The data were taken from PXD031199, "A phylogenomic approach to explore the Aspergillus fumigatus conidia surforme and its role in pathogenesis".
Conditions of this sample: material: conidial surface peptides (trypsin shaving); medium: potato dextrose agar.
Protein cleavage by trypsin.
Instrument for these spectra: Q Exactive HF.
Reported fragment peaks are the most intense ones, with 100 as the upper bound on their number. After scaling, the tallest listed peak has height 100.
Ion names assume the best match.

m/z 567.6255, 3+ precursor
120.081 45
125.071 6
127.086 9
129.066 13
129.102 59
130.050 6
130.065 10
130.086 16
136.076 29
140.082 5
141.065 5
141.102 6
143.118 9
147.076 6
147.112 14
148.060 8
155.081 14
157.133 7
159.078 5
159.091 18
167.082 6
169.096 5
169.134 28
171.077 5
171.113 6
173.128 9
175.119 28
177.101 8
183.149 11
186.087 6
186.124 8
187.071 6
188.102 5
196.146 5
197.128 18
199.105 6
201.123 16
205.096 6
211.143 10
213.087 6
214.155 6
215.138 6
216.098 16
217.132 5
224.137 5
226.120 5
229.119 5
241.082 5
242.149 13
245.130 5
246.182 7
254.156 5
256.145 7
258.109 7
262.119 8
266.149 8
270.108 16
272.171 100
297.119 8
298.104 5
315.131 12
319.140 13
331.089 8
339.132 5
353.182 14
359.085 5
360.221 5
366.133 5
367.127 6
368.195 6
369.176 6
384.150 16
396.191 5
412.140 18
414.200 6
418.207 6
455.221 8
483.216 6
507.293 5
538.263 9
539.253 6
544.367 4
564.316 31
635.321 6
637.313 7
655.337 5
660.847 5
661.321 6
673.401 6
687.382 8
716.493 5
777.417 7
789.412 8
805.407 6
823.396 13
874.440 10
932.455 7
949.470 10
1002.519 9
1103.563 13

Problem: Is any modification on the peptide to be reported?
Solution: No modification to report.

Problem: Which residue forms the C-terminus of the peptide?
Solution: Lysine, i.e. K.

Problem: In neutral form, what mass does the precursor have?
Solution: It is 1699.855 Da, since (m/z − 1.00728) × 3 gives that value.

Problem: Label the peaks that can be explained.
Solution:
147.112 → y1 +K
246.182 → y2 +V
360.221 → y3 +N
507.293 → y4 +F
564.316 → y5 +G
777.417 → y7 +NV
949.470 → y9 +GD
242.149 → b2 +QL
655.337 → b6
129.102 → y1-H2O
130.086 → y1-NH3
874.440 → y8-H2O
932.455 → y9-NH3
224.137 → b2-H2O
353.182 → b3-NH3
538.263 → b5-H2O
539.253 → b5-NH3
214.155 → a2
270.108 → int(PGD)
297.119 → int(QEG-H2O)
315.131 → int(QEG)
319.140 → int(GFN)
369.176 → int(VPGD)
384.150 → int(PGDN)
418.207 → int(NVGF)
483.216 → int(PGDNV)
120.081 → imm. F

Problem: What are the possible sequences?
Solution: {"QLQEGVPGDNVGFNVK": 0.99}